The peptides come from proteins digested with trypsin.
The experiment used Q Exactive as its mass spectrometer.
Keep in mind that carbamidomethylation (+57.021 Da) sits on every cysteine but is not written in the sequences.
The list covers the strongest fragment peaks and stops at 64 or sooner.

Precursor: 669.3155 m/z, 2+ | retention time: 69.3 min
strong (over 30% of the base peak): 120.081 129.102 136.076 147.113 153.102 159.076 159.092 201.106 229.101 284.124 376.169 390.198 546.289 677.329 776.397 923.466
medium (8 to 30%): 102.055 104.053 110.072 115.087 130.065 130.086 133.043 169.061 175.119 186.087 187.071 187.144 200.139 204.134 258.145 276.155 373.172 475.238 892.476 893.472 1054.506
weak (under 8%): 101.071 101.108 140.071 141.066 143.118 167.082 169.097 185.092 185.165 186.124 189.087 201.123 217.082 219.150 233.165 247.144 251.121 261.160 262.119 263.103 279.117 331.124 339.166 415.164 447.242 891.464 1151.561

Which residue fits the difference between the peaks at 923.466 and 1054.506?
A gap of 131.040 fits methionine (M), residue mass 131.040.

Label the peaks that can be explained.
101.108 (K immonium), 102.055 (E immonium), 104.053 (M immonium), 120.081 (F immonium), 129.102 (y1-H2O), 130.086 (y1-NH3), 147.113 (y1), 159.076 (a2), 169.061 (b2-H2O), 169.097 (internal-AP), 187.071 (b2), 201.106 (internal-PM-CO), 219.150 (internal-FV-CO), 229.101 (internal-PM), 247.144 (internal-FV), 251.121 (internal-MF-CO), 258.145 (y2-H2O), 276.155 (y2), 279.117 (internal-MF), 284.124 (b3), 339.166 (y6(2+)), 373.172 (y3-NH3), 376.169 (internal-PMF), 390.198 (y3), 415.164 (b4), 475.238 (internal-PMFV), 546.289 (y5), 677.329 (y6), 776.397 (y7), 923.466 (y8), 1054.506 (y9), 1151.561 (y10)

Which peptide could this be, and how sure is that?
DAPMFVMGVNEK (near certain)